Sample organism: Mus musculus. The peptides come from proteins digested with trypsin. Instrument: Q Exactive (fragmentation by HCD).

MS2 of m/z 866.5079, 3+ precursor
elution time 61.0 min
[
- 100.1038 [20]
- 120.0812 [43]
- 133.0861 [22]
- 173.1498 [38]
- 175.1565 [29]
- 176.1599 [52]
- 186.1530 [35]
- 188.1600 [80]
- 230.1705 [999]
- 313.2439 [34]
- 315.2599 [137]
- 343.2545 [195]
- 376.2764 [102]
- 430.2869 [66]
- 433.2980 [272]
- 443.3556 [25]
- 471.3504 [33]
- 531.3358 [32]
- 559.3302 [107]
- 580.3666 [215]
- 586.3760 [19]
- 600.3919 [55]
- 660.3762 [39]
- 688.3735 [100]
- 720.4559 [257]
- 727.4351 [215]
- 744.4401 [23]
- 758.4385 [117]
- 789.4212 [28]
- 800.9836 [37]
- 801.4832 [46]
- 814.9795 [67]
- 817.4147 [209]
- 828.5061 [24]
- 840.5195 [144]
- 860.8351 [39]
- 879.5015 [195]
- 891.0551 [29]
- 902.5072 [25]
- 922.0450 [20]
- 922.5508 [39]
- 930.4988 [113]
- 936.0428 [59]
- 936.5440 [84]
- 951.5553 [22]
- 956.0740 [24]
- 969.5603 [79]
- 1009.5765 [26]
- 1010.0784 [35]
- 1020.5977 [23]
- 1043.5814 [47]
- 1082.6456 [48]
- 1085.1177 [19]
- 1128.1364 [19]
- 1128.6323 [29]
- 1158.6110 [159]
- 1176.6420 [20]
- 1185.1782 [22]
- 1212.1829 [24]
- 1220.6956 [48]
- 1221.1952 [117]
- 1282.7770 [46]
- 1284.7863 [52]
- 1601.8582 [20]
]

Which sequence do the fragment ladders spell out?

Precursor m/z 866.5079, charge 3+, neutral mass 2596.502 Da.

The y ions, taken from the C-terminus, build up from water plus a proton (19.018):
y1 376.2764: +357.2586 = K(+229.16)
y2 433.2980: +57.0216 = G
y3 580.3666: +147.0686 = F
y4 727.4351: +147.0685 = F
y5 840.5195: +113.0844 = L/I
y6 969.5603: +129.0408 = E
y7 1082.6456: +113.0853 = L/I
From the last y ion to the whole peptide (MH+): 1514.86 = an unread stretch

b ions in order from the N-terminus, measured from a proton (1.007):
b1 343.2545: +342.2472 = L/I with the terminal +229.16
b2 430.2869: +87.0324 = S
b3 559.3302: +129.0433 = E
b4 688.3735: +129.0433 = E
b5 817.4147: +129.0412 = E
b6 930.4988: +113.0841 = L/I
b7 1043.5814: +113.0826 = L/I
b8 1158.6110: +115.0296 = D

Across the two ladders, b 1158.6110 to the complement of y 1082.6456: 357.26 = K(+229.16)

The match is the peptide [TMT6plex]-LSEEELLDK[TMT6plex]LEIFFGK[TMT6plex]. Its calculated mass is 2596.497 Da. These steps cannot tell L from I.

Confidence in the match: 0.99
Interpreted peaks:
376.2764: y1
433.2980: y2
580.3666: y3
727.4351: y4
840.5195: y5
969.5603: y6
1082.6456: y7
720.4559: y8++
891.0551: y11++
1128.1364: y15++
343.2545: b1
430.2869: b2
559.3302: b3
688.3735: b4
817.4147: b5
930.4988: b6
1043.5814: b7
1158.6110: b8
758.4385: b9++
814.9795: b10++
879.5015: b11++
936.0428: b12++
1009.5765: b13++
951.5553: y6-H2O
315.2599: a1
531.3358: a3
660.3762: a4
789.4212: a5
902.5072: a6
860.8351: precursor-NH3+++
443.3556: internal-K[TMT6plex]L-CO
471.3504: internal-K[TMT6plex]L
586.3760: internal-LDK[TMT6plex]
600.3919: internal-K[TMT6plex]LE
120.0812: F immonium
230.1705: tag ion
936.5440: b12++ 13C
1010.0784: b13++ 13C
1128.6323: y15++ 13C